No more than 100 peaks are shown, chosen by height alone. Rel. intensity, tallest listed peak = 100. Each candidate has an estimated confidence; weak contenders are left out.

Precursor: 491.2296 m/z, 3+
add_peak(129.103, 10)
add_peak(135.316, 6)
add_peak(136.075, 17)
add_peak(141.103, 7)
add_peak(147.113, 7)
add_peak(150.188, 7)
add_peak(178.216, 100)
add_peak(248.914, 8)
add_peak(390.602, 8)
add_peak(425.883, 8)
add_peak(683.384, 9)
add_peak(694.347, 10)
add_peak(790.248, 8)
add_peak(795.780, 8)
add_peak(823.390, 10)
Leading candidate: QDYK(+114.04)EGEM(+15.99)TLK
Certainty: very likely
Not ruled out: none in contention
Modifications: a diglycine remnant of ubiquitin on K4 and oxidation on M8; Molecular formula: C61H98N16O24S; Theoretical neutral mass: 1470.6661 Da; Mass error: +0.6 ppm; Intensity explained: 24%; Measured neutral mass: 1470.667 Da; Order not fixed by the main ion series: Q1-K4, G6-L10
Fragment annotation: 136.075: Imm-Y; 694.347: y6; 823.390: y7; 129.103: y1-H2O; 147.113: y1

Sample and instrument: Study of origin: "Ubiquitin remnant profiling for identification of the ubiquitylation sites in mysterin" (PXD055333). The sample was prepared from Homo sapiens. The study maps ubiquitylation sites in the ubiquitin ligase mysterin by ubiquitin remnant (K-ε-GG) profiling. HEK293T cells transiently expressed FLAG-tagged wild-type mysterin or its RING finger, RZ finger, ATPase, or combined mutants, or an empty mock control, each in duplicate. HEK293T lysates trypsin-digested; K-ε-GG ubiquitin remnant peptides enriched (PTMScan kit); EASY-nLC 1200 C18 120-min gradient; Orbitrap Fusion Lumos DDA, HCD 30%. Sample conditions: strain: HEK293T; material: cells; extract: K-ε-GG ubiquitin remnant peptide enrichment. For digestion, trypsin was used. Mass spectrometer: Orbitrap Fusion Lumos. Fragmentation method: HCD.